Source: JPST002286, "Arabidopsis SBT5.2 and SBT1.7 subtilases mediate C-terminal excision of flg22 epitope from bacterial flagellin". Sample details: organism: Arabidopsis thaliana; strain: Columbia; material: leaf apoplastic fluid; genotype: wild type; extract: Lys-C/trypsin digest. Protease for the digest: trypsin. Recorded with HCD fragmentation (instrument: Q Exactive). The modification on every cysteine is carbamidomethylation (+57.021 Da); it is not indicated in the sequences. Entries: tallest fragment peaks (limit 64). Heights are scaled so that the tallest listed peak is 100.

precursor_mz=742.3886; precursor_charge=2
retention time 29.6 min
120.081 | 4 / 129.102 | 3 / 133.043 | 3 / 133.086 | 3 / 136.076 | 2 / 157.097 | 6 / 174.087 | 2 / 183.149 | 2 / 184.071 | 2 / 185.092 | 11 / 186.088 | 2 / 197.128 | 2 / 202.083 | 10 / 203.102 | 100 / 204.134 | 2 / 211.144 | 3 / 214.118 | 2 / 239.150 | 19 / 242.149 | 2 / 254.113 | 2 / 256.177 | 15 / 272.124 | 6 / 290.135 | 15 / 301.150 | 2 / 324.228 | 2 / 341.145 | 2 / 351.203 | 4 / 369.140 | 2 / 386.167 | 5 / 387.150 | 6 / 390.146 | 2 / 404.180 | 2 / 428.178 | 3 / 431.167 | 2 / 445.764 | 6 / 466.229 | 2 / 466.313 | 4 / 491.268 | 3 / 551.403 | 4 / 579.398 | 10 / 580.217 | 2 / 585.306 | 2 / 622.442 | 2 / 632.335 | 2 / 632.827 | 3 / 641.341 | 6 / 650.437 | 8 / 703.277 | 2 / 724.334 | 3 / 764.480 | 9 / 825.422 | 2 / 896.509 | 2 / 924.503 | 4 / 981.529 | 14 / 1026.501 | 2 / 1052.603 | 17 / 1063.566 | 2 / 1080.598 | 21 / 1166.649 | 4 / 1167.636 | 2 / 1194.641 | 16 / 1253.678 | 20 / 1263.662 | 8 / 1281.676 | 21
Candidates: {"VRPLLANCGVNSPS": "99%"}
PTMs: only the fixed ones
Monoisotopic mass: 1482.7613 Da
Matched intensity: 89%
Cleavages seen: 10 of 13
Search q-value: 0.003
Protein: Bifunctional inhibitor/lipid-transfer protein/seed storage 2S albumin superfamily protein (ATLTP44, Q9FJ65)
Position in protein: 89-102
Measured neutral mass: 1482.763 Da
Specificity: one end was not made by the enzyme
Stretches of unproven order: V1-R2, P3-L4, P13-S14
Fragment matches: 129.10 [int(GV-28)], 133.04 [imm. C(cam)], 157.10 [int(GV)], 174.09 [int(NS-28)], 183.15 [int(PL-28)], 184.07 [int(NS-18)], 185.09 [y2-18], 186.09 [int(AN)], 202.08 [int(NS)], 203.10 [y2], 211.14 [int(PL)], 214.12 [int(VN)], 239.15 [b2-17], 256.18 [b2], 272.12 [y3-18], 290.14 [y3], 301.15 [int(VNS)], 324.23 [int(PLL)], 386.17 [y4-18], 387.15 [y4-17], 404.18 [y4], 431.17 [int(NCGV)], 466.31 [b4], 491.27 [b9^2], 551.40 [a5], 579.40 [b5], 622.44 [a6], 632.34 [b12-18^2], 632.83 [b12-17^2], 641.34 [b12^2], 650.44 [b6], 703.28 [y7-17], 764.48 [b7], 896.51 [a8], 924.50 [b8], 981.53 [b9], 1052.60 [a10], 1063.57 [b10-17], 1080.60 [b10], 1166.65 [a11], 1194.64 [b11], 1253.68 [a12], 1263.66 [b12-18], 1281.68 [b12]